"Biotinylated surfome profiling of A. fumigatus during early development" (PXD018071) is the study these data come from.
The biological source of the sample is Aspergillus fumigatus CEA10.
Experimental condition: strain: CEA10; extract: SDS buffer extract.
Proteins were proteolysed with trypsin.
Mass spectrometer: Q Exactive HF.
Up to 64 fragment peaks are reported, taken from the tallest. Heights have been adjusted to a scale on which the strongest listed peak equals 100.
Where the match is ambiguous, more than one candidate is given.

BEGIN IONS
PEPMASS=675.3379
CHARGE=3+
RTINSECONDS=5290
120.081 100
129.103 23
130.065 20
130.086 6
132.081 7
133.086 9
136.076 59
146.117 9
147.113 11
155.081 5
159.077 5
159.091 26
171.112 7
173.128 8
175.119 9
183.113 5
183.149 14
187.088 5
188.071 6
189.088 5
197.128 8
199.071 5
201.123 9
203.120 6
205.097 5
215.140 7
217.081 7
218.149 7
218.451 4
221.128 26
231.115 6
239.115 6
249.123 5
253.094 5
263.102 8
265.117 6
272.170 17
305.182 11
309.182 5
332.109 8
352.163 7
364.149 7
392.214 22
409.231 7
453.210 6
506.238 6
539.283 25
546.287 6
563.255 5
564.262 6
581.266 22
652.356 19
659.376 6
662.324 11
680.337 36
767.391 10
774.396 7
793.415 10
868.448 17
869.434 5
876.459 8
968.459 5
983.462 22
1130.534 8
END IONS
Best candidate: VDHTAGVLTFDTDIFSSAK (0.99)
Precursor error: +1.0 ppm
Explained intensity: 65%
Backbone bonds with an ion: 15 of 18
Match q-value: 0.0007
From protein: Eukaryotic translation initiation factor 3 subunit A (tif32, Q4WJQ1)
Residues: 509-527
Organism: Aspergillus fumigatus
Residues whose order the peaks leave open: V1-H3, A5-G6
Assignments:
120.081 → immonium F
129.103 → y1-H2O
130.086 → y1-NH3
147.113 → y1
159.077 → int. SA
189.088 → int. DT-CO
197.128 → int. LT-H2O
199.071 → int. DT-H2O
201.123 → y2-NH3
215.140 → int. LT
217.081 → int. DT
218.149 → y2
221.128 → int. TF-CO
231.115 → int. TF-H2O
239.115 → int. HT
249.123 → int. TF
253.094 → int. DH
263.102 → int. FD
305.182 → y3
332.109 → int. DTD
352.163 → b3
364.149 → int. TFD
392.214 → y4
453.210 → b4
506.238 → b5-H2O
539.283 → y5
563.255 → b6-H2O
581.266 → b6
652.356 → y6
662.324 → b7-H2O
680.337 → b7
767.391 → y7
793.415 → b8
868.448 → y8
876.459 → b9-H2O
983.462 → y9
1130.534 → y10